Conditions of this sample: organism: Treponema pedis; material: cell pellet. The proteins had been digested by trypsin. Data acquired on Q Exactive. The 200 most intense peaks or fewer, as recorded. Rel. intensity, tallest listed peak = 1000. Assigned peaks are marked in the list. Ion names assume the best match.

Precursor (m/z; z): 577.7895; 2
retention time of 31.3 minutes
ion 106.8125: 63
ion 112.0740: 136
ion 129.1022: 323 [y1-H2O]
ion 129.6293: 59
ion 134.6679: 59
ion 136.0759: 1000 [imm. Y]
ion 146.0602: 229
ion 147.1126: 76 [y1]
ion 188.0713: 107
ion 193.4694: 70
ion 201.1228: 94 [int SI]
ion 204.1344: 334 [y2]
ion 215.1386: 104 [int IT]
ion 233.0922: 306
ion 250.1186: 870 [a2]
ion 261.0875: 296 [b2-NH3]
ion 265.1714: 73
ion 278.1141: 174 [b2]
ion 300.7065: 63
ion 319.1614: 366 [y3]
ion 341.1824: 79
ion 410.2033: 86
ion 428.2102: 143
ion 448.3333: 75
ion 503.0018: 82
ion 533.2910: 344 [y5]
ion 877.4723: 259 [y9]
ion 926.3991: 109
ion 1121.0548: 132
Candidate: NYSGSITIDGK [0.99]
PTMs: none
Theoretical neutral mass: 1153.5615 Da
Precursor error: +2.5 ppm
Precursor neutral mass: 1153.564 Da
Residues whose order the peaks leave open: N1-Y2, S3-I6, T7-I8